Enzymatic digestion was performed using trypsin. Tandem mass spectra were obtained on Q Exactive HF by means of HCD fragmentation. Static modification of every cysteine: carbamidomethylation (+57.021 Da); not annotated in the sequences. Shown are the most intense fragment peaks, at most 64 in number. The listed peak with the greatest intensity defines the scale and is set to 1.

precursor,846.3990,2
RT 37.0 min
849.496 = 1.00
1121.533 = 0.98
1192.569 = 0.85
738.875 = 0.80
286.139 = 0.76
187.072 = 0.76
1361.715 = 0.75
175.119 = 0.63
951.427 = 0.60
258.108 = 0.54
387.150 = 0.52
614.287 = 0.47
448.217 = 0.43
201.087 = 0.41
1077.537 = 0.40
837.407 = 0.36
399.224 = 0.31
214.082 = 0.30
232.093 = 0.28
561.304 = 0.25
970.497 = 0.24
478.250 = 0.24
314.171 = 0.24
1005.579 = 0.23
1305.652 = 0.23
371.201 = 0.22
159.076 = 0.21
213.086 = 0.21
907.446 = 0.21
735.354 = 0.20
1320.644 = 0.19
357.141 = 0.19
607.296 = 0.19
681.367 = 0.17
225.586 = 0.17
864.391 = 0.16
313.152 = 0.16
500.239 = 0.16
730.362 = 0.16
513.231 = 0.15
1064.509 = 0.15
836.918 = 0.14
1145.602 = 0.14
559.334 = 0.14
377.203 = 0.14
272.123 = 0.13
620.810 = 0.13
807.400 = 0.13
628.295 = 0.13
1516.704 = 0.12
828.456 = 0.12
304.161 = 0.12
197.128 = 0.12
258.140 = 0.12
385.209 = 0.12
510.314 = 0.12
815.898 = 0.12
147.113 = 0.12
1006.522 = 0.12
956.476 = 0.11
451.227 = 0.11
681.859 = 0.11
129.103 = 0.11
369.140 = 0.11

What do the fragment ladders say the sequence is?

Since the precursor at m/z 846.3990 has charge 2+, its neutral mass is 1690.783 Da.

We read the y series from the C-terminus, starting from water plus a proton (19.018):
y1 147.113: +128.095 = K
y3 377.203: +230.090 = a gap, perhaps E + T, or M + V
y4 478.250: +101.047 = T
y5 607.296: +129.046 = E
y6 735.354: +128.058 = Q
y7 864.391: +129.037 = E
y8 951.427: +87.036 = S
y9 1064.509: +113.082 = L/I
y10 1121.533: +57.024 = G
y11 1192.569: +71.036 = A
y12 1305.652: +113.083 = L/I
Last y ion to MH+: 386.14 = a gap, not read here

b ladder (N-terminus first), start = proton (1.007):
b? 187.072: +186.065 = a gap, perhaps W, or A + D, or E + G
b? 258.108: +71.036 = A
b? 387.150: +129.042 = E
b? 500.239: +113.089 = L/I
b? 628.295: +128.056 = a gap, perhaps Q, or A + G

What the steps support is (186.065 Da)AELAGLSEQET(230.090 Da)K; they leave the rest open. Leu and Ile weigh the same, so both are written L.

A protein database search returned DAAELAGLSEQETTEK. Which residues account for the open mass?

The gap of 186.065 is DA, calculated 186.064.
The gap of 230.090 is TE, calculated 230.090.
Total: 1690.790 Da calculated, 1690.783 Da from the precursor.

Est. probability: 0.90
Ions assigned: 147.113: y1+, 377.203: y3+, 478.250: y4+, 607.296: y5+, 735.354: y6+, 864.391: y7+, 951.427: y8+, 1064.509: y9+, 1121.533: y10+, 1192.569: y11+, 1305.652: y12+, 187.072: b2+, 258.108: b3+, 387.150: b4+, 500.239: b5+, 628.295: b7+, 129.103: y1-H2O+, 369.140: b4-H2O+, 159.076: a2+, 837.407: precursor-H2O++, 272.123: int AAE, 314.171: int AEL, 385.209: int AAEL